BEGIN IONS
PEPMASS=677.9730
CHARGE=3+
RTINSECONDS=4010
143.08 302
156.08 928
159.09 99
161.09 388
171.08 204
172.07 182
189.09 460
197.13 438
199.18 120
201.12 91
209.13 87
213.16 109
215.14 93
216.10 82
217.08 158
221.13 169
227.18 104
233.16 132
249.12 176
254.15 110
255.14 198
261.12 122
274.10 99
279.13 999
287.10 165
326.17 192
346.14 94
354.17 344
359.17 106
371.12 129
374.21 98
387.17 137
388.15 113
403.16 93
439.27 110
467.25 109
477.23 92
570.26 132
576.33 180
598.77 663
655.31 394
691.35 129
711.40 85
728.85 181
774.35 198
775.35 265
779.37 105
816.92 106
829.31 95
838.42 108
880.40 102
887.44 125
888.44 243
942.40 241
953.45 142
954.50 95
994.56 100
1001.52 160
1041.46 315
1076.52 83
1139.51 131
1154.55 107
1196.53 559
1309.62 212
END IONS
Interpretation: STNGDTFLGGEDFDHALVH
Estimated confidence: 99%
Other candidates: none
PTMs: none
Calculated monoisotopic mass: 2030.8970 Da
Mass error: +0.1 ppm
Intensity explained: 51%
Neutral mass: 2030.897 Da
Specificity: one end was not made by the enzyme
Residues the ladder does not order: S1-T2, N3-D5, G10-E11, A16-L17
Fragment matches: [(156.08, "y1"), (161.09, "a2"), (171.08, "b2-H2O"), (172.07, "int NG"), (189.09, "b2"), (213.16, "int LV"), (216.10, "int TN"), (217.08, "int DT"), (221.13, "int TF-CO"), (249.12, "int TF"), (255.14, "y2"), (274.10, "int GDT"), (287.10, "int NGD"), (388.15, "int TNGD"), (439.27, "y4"), (477.23, "y8(2+)"), (570.26, "y10(2+)"), (576.33, "y5"), (598.77, "y11(2+)"), (655.31, "y12(2+)"), (691.35, "y6"), (728.85, "y13(2+)"), (779.37, "y14(2+)"), (838.42, "y7"), (953.45, "y8"), (1139.51, "y10"), (1196.53, "y11"), (1309.62, "y12")]

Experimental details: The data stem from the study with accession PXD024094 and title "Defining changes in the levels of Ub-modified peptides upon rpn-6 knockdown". Sample origin: Caenorhabditis elegans. Conditions of this sample: material: whole worms; genotype: wild type; time: day 5 of adulthood; extract: diGly (K-ε-GG) peptide enrichment; treatment: vector RNAi (control). Protease for the digest: trypsin. Acquisition: HCD on Q Exactive HF.